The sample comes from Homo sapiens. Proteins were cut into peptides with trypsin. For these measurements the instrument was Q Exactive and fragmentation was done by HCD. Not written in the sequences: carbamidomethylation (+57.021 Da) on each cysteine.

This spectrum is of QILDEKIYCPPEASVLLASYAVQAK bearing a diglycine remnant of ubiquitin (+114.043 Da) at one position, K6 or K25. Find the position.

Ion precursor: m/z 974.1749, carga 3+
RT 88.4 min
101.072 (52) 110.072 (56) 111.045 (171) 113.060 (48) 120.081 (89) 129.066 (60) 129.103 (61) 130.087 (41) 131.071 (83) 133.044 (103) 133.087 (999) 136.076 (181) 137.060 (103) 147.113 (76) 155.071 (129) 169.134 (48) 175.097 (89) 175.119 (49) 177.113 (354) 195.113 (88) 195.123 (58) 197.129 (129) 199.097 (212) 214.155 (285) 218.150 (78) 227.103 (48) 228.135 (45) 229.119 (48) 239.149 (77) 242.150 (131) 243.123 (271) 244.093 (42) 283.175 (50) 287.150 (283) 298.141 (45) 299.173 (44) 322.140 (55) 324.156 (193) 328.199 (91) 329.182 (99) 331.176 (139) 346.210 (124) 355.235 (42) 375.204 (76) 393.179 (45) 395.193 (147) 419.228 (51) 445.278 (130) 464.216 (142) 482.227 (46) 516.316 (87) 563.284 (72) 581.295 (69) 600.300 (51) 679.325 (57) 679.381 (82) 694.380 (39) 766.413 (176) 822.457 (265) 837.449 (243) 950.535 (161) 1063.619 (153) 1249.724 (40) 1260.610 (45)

y7+ at 766.413, y8+ at 837.449 and y9+ at 950.535: consistent with K6, not with K25. The peptide is QILDEK[GG]IYCPPEASVLLASYAVQAK; the site is K6.

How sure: 99%
Fragment assignments:
| m/z | ion |
|---|---|
| 101.072 | a1+ |
| 129.103 | y1-H2O+ |
| 130.087 | y1-NH3+ |
| 133.044 | imm(C(cam)) |
| 136.076 | imm(Y) |
| 147.113 | y1+ |
| 214.155 | a2+ |
| 218.150 | y2+ |
| 242.150 | b2+ |
| 298.141 | internal-PEA |
| 299.173 | internal-AVQ |
| 322.140 | internal-ASY |
| 324.156 | internal-PPE |
| 328.199 | y3-H2O+ |
| 329.182 | y3-NH3+ |
| 346.210 | y3+ |
| 355.235 | b3+ |
| 393.179 | internal-ASYA |
| 395.193 | internal-PPEA |
| 419.228 | y8++ |
| 445.278 | y4+ |
| 482.227 | internal-PPEAS |
| 516.316 | y5+ |
| 581.295 | b5-H2O+ |
| 600.300 | internal-LDEK[GG] |
| 679.325 | b10-NH3++ |
| 679.381 | y6+ |
| 766.413 | y7+ |
| 822.457 | y16++ |
| 837.449 | y8+ |
| 950.535 | y9+ |
| 1063.619 | y10+ |
| 1249.724 | y12+ |